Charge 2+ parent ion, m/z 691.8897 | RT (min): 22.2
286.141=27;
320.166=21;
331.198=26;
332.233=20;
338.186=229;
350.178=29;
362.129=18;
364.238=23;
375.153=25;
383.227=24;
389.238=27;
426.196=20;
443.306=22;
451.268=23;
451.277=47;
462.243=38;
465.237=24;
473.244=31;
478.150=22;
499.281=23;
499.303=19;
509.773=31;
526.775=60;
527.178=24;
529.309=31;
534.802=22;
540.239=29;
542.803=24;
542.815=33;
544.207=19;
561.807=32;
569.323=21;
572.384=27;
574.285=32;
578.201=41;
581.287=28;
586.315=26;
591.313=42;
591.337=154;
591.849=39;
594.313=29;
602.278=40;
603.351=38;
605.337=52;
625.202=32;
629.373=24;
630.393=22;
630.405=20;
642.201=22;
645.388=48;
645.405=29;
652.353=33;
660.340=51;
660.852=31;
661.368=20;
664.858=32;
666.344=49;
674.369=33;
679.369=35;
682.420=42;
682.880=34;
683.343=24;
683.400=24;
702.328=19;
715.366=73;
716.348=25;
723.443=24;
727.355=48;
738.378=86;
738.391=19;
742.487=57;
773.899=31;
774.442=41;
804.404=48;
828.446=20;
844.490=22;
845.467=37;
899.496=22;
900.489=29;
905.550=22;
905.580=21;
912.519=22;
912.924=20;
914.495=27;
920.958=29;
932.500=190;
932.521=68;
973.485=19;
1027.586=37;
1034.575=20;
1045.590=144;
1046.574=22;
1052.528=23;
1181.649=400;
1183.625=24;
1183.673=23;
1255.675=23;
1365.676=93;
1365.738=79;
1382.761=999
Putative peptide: SIHISAQ[+0.9840]KGEIAK
Match confidence: confident, 99%
PTMs: deamidation on Q7 | Monoisotopic mass: 1381.7565 Da | Mass error: +6.0 ppm | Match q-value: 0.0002 | Source protein: Uridine phosphorylase (deoD, A0A3M7TEY6) | Taxon: Chryseobacterium nematophagum
Labelled peaks:
320.166 → b3-H2O
338.186 → b3
451.268 → b4
462.243 → b9(2+)
499.281 → y5-H2O
526.775 → b10(2+)
591.313 → b6-H2O
645.388 → y6
682.880 → p-H2O(2+)
738.378 → b7
774.442 → y7
828.446 → y8-NH3
845.467 → y8
914.495 → y9-H2O
932.500 → y9
1027.586 → y10-H2O
1045.590 → y10
1052.528 → b10
1382.761 → p

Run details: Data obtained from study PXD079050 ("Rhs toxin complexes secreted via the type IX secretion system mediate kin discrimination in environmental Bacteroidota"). The origin of the sample is Chryseobacterium nematophagum. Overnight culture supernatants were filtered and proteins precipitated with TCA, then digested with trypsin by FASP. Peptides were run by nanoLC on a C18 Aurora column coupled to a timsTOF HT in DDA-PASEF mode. The digestion used trypsin. Spectra were acquired on timsTOF HT.